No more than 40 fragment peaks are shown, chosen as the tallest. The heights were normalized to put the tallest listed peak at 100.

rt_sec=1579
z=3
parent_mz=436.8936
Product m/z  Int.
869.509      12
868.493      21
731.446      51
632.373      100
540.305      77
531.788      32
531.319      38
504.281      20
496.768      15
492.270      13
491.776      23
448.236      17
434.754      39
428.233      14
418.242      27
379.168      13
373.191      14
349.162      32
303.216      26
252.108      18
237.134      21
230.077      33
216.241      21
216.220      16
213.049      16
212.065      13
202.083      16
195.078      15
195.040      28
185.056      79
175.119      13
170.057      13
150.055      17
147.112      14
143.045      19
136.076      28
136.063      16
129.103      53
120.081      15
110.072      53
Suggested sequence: DNPNHVTIDRK 0.99
Elemental formula: C54H89N19O19
Precursor error: +0.6 ppm
Species: Segatella baroniae
Precursor neutral mass: 1307.659 Da
Order not fixed by the main ion series: D1-N2
Matched peaks: 110.072: immonium H | 129.103: y1-H2O | 147.112: y1 | 202.083: a2 | 212.065: b2-H2O | 213.049: b2-NH3 | 230.077: b2 | 237.134: int(HV) | 252.108: int(NH) | 303.216: y2 | 349.162: int(PNH) | 418.242: y3 | 434.754: y7++ | 491.776: y8++ | 531.319: y4 | 531.788: y9-NH3++ | 540.305: y9++ | 632.373: y5 | 731.446: y6 | 868.493: y7

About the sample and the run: organism=Segatella baroniae B14. Experimental condition: strain: B14; material: cells; medium: M2-B. Digested with trypsin. For these measurements the instrument was Q Exactive HF and fragmentation was done by HCD.